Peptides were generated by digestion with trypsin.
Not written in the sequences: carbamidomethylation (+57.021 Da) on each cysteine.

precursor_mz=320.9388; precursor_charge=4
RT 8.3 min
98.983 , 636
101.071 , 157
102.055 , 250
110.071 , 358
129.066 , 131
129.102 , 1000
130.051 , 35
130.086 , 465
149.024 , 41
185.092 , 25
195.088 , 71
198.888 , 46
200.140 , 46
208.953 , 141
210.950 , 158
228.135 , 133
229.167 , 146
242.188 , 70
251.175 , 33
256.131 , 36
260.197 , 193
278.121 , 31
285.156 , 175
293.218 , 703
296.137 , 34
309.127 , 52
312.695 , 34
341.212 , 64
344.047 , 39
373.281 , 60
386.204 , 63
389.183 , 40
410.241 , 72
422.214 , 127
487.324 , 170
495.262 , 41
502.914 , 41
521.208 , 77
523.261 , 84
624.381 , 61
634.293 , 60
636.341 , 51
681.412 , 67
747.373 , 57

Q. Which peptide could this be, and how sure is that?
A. LKGAETGHNLLK
Reliability: 99%

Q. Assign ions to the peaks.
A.
129.10,y1-H2O+
130.09,y1-NH3+
110.07,imm(H)
102.06,imm(E)
260.20,y2+
487.32,y4+
422.21,int. GHNL
242.19,b2+
681.41,y6+
341.21,y6++
386.20,int. KGAE
624.38,y5+
373.28,y3+
312.70,y5++
296.14,int. TGH

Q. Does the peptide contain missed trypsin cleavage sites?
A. Yes: after K2 (1 in all).

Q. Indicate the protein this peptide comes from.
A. Vacuolar ATP synthase subunit D (SMACR_03798, A0A8S9A0P1), residues 6 to 17.